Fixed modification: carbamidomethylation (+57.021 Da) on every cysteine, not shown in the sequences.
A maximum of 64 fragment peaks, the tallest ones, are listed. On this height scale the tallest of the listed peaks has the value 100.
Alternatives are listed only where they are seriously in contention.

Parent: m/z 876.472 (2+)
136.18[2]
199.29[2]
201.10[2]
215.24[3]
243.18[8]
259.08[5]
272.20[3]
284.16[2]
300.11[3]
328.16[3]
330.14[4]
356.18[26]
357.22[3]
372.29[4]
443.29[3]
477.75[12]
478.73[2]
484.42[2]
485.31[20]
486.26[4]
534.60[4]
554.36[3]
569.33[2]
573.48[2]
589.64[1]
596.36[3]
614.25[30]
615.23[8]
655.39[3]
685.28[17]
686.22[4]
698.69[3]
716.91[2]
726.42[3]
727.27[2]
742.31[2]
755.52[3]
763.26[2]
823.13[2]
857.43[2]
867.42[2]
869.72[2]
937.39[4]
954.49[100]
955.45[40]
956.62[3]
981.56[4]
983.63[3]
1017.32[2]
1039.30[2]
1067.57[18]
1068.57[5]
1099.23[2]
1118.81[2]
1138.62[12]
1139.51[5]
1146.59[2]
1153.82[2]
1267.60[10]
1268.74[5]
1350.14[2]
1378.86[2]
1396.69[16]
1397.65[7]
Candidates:
#1 [Formyl]-TIIEEAIPMATGPKPR (prob. 0.75)
#2 T[Formyl]IIEEAIPMATGPKPR (prob. 0.10)
Localization is not certain.
Assignments for the leading candidate:
272.20,y(2)
554.36,y(5)
655.39,y(6)
726.42,y(7)
857.43,y(8)
954.49,y(9)
477.75,y(9)^2
1067.57,y(10)
1138.62,y(11)
1267.60,y(12)
1396.69,y(13)
755.52,y(14)^2
243.18,b(2)
356.18,b(3)
485.31,b(4)
614.25,b(5)
685.28,b(6)
937.39,y(9)-NH3
596.36,b(5)-H2O
215.24,a(2)
328.16,a(3)
357.22,b(3) iso1
486.26,b(4) iso1
615.23,b(5) iso1
686.22,b(6) iso1
955.45,y(9) iso1
1068.57,y(10) iso1
1139.51,y(11) iso1
1268.74,y(12) iso1
1397.65,y(13) iso1

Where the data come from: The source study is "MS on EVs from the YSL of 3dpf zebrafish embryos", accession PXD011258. The sample analysed here came from Danio rerio. Conditions of this sample: material: extracellular vesicles. Cleavage enzyme: trypsin. Fragmentation: HCD; instrument: LTQ Orbitrap. Expect fragment mass errors of up to 0.5 m/z.